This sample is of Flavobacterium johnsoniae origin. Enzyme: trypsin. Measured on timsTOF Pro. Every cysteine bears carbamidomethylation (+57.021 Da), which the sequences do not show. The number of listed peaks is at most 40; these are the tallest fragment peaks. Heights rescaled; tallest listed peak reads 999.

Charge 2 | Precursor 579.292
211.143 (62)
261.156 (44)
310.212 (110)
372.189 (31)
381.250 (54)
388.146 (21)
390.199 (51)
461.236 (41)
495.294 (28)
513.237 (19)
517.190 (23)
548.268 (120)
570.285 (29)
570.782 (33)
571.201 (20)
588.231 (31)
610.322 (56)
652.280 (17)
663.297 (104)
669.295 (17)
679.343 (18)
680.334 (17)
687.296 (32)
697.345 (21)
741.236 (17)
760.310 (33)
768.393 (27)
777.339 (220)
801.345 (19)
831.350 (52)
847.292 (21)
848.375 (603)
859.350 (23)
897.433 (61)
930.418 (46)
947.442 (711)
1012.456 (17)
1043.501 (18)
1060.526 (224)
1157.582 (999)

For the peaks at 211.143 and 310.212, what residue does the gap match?
The distance between the peaks is 99.069, which fits the residue mass of valine (V), 99.068.

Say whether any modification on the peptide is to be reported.
No, nothing to report.

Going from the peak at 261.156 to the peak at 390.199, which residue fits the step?
A gap of 129.043 fits glutamate (E), residue mass 129.043.

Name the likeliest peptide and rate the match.
1. PLVANDSAENK | very strong

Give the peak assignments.
211.143,b2
261.156,y2
310.212,b3
372.189,y3-H2O
381.250,b4
388.146,ANDS internal
390.199,y3
461.236,y4
495.294,b5
548.268,y5
570.285,precursor-H2O++
570.782,precursor-NH3++
610.322,b6
663.297,y6
679.343,b7-H2O
680.334,b7-NH3
697.345,b7
760.310,y7-NH3
768.393,b8
777.339,y7
831.350,y8-NH3
848.375,y8
897.433,b9
930.418,y9-NH3
947.442,y9
1043.501,y10-NH3
1060.526,y10
1157.582,precursor

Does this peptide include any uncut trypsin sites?
None.